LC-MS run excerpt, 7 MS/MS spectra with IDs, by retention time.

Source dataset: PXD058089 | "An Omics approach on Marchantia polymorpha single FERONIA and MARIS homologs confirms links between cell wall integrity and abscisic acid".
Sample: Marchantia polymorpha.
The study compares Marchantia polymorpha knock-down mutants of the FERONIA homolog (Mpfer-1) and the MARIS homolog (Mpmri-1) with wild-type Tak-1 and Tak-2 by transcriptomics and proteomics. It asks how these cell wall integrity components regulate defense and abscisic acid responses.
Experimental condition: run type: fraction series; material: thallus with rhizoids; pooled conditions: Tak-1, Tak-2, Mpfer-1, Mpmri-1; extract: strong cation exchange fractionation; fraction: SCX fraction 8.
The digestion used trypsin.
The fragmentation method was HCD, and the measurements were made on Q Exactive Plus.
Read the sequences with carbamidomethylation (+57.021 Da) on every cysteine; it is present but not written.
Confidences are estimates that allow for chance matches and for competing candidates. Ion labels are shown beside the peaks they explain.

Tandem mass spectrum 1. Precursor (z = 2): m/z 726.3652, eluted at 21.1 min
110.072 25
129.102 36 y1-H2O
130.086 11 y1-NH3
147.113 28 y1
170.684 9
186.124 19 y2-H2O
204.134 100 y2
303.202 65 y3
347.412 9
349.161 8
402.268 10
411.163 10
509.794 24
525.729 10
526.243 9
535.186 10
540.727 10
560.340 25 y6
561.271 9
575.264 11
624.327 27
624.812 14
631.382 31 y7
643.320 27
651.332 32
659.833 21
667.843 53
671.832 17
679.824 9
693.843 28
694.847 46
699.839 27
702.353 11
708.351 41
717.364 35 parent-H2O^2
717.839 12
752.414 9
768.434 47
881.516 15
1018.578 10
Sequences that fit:
* M(+15.99)EAM(+15.99)VNLATVGVGK (confidence 85%)
Modified residues: oxidation on M1 and oxidation on M4

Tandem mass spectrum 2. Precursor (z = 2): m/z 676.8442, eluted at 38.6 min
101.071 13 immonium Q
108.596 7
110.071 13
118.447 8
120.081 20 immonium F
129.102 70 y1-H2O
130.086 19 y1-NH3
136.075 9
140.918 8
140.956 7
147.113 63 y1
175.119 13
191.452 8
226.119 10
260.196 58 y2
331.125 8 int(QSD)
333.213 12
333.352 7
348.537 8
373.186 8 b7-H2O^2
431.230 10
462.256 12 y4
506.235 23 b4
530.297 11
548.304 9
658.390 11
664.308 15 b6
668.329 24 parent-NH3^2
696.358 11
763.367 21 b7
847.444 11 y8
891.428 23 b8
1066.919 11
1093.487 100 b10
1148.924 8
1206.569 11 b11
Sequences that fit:
* RFSDASVQSDIK (confidence 99%)
Modified residues: none

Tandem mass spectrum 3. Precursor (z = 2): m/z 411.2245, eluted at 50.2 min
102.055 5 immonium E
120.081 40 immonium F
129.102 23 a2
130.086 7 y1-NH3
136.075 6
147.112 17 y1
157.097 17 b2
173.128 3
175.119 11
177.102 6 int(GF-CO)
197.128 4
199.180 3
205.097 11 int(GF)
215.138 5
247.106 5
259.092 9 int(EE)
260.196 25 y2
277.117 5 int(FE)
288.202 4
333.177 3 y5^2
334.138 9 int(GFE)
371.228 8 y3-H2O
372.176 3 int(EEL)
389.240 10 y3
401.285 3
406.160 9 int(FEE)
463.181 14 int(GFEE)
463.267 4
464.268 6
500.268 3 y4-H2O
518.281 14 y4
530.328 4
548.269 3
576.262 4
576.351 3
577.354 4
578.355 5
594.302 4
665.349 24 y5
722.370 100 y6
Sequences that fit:
* VGFEELK (confidence 99%)
Modified residues: none

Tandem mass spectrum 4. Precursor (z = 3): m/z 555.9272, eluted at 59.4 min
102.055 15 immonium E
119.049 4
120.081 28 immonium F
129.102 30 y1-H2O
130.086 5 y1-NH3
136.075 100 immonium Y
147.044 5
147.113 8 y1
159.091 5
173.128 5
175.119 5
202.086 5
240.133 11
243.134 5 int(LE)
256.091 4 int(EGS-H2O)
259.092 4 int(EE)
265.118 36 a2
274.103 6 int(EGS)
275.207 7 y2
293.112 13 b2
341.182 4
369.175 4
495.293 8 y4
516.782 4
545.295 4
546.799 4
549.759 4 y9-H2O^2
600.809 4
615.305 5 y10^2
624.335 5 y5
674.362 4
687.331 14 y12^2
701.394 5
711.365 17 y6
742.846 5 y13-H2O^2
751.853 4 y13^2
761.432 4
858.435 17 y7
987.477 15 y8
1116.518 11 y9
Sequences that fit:
* YEGSLEEFSEGYKK (confidence 99%)
Modified residues: none

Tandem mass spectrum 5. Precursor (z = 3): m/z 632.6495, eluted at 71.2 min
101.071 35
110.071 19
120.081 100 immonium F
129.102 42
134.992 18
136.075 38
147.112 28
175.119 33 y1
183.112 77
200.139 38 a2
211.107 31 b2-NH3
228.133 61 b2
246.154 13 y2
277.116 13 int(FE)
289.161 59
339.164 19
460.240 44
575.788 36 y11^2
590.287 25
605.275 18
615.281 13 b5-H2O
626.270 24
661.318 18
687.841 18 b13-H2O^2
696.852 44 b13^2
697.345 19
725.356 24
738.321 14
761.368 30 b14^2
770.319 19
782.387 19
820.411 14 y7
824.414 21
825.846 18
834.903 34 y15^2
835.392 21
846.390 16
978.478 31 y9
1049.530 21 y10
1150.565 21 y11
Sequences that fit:
* LNFEELTAGTTSKEEAR (confidence 99%)
Modified residues: none

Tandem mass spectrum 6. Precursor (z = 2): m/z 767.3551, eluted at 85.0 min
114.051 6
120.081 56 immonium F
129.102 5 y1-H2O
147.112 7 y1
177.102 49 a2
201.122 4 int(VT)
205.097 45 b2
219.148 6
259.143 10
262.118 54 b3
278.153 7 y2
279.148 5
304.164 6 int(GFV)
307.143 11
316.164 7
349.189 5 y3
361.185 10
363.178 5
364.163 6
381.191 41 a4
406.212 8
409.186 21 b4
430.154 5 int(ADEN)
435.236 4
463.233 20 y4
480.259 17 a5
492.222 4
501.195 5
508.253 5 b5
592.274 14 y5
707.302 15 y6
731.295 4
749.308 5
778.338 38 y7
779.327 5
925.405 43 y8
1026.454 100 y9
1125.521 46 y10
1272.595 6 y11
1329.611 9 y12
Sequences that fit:
* GFGFVTFADENAMK (confidence 99%)
Modified residues: none

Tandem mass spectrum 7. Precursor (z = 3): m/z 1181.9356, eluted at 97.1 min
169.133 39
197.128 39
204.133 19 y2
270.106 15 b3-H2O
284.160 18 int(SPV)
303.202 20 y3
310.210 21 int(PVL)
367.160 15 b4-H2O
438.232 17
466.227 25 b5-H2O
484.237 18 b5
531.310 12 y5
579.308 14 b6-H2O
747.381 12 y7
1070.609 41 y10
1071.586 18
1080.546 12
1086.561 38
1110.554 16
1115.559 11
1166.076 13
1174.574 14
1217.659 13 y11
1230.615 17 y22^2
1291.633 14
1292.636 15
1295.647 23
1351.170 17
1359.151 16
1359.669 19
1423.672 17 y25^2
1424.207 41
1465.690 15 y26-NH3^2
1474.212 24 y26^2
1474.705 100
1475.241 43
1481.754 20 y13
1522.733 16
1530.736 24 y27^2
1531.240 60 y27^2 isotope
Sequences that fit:
* EASPVLTEQELQSVEGDHIYTFPLLTDLDVGK (confidence 90%)
Modified residues: none